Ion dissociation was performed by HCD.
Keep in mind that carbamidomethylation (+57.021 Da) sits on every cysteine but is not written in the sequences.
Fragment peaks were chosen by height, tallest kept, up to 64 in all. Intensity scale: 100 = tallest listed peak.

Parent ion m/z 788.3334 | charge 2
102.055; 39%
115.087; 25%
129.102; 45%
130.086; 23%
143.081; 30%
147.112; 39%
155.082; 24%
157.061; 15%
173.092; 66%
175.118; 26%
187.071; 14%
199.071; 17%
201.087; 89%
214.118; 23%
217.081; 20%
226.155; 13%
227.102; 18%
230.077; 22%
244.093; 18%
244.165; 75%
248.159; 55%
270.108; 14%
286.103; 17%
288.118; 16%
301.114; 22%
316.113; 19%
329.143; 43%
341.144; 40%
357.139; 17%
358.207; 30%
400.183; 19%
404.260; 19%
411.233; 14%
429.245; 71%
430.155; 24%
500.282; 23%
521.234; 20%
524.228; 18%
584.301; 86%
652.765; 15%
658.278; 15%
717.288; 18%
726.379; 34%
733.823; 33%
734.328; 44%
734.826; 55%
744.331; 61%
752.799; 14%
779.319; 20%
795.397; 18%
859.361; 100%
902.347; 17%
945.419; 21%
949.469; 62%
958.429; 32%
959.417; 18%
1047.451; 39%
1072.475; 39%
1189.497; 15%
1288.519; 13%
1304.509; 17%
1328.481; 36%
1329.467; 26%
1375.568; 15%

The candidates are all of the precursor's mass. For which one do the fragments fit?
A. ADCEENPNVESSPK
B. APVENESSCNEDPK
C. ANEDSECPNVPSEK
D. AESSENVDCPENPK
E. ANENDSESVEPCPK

It is D, AESSENVDCPENPK.

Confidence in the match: almost certain, 99%
Peaks accounted for:
102.055 imm. E
129.102 y1-H2O
130.086 y1-NH3
147.112 y1
173.092 a2
201.087 b2
226.155 y2-H2O
244.165 y2
270.108 b3-H2O
288.118 b3
329.143 internal NVD
341.144 internal PEN
357.139 b4-H2O
358.207 y3
584.301 y5
744.331 y6
779.319 prec-H2O 2+
859.361 y7
958.429 y8
1072.475 y9
1375.568 y12